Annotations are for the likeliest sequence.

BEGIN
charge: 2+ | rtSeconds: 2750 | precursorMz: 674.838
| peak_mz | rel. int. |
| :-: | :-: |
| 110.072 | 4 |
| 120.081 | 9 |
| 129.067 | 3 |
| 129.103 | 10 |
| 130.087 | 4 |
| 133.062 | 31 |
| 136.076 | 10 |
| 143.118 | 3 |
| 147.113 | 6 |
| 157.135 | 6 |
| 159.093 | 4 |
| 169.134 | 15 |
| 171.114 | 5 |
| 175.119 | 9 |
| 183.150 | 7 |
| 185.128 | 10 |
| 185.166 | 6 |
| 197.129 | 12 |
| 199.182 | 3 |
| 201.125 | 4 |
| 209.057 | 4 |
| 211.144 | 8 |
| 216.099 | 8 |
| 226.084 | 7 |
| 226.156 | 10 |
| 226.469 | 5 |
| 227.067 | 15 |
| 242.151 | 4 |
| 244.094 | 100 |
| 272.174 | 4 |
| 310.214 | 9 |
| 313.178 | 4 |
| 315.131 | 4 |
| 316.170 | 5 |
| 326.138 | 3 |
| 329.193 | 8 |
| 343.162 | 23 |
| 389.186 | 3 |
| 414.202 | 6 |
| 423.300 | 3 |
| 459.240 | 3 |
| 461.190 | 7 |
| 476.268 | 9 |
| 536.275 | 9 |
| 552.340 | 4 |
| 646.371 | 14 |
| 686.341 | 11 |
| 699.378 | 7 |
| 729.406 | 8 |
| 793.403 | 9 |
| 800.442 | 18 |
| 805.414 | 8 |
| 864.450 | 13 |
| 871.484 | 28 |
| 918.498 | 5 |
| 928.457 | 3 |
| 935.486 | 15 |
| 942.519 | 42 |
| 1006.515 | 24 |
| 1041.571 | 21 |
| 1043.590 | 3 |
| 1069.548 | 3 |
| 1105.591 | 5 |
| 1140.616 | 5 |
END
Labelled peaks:
175.119 y1 +R
272.174 y2 +P
329.193 y3 +G
476.268 y4 +F
646.371 y6 +GI
793.403 y7 +M[Oxidation]
864.450 y8 +A
935.486 y9 +A
1006.515 y10 +A
1105.591 y11 +V
244.094 b2 +DQ
343.162 b3 +V
414.202 b4 +A
459.240 y4-17
729.406 y7-64
800.442 y8-64
871.484 y9-64
942.519 y10-64
226.084 b2-18
227.067 b2-17
326.138 b3-17
216.099 a2
143.118 int. VA-28
171.114 int. VA
242.151 int. VAA
389.186 int. AM[Oxidation]GI
120.081 F immonium
Potential peptides: {"DQVAAAM[Oxidation]GIFGPR": "secure, 99%"}
Mods: oxidation on M7 | Elemental formula: C58H93N17O18S | Theoretical neutral mass: 1347.6605 Da | Share of listed intensity explained: 59% | Bonds covered: 10 of 12 | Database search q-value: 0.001 | Neutral mass: 1347.661 Da | Order taken from the database: D1-Q2, G8-I9

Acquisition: The protease used was trypsin. The method of fragmentation was HCD.